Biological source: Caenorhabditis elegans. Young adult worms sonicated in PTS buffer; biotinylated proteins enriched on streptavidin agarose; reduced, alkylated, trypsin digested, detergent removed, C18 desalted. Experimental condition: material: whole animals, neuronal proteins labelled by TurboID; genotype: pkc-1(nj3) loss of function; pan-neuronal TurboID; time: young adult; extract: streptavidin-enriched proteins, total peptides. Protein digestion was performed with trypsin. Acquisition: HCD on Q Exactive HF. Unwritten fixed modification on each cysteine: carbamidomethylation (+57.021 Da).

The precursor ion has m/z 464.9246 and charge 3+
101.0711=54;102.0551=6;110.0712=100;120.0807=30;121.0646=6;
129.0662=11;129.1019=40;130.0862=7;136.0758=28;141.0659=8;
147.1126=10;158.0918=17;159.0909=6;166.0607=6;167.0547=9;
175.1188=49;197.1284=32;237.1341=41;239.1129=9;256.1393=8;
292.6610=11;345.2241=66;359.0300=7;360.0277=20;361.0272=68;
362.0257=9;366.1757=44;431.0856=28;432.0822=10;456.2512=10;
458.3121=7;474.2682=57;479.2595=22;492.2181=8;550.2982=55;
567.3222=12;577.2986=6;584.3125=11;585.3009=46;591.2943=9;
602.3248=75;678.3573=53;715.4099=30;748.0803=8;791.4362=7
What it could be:
1. VHELAQIQEGLR	99%
Mods: none
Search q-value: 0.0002
Species: Caenorhabditis elegans
Neutral mass: 1391.752 Da
Residues whose order the peaks leave open: V1-H2, G10-L11
Explained peaks: 101.0711 imm(Q) | 102.0551 imm(E) | 110.0712 imm(H) | 158.0918 y1-NH3 | 175.1188 y1 | 237.1341 b2 | 292.6610 y5-H2O(2+) | 345.2241 y3 | 366.1757 b3 | 456.2512 y4-H2O | 474.2682 y4 | 479.2595 b4 | 550.2982 b5 | 584.3125 y5-H2O | 585.3009 y5-NH3 | 602.3248 y5 | 678.3573 b6 | 715.4099 y6 | 791.4362 b7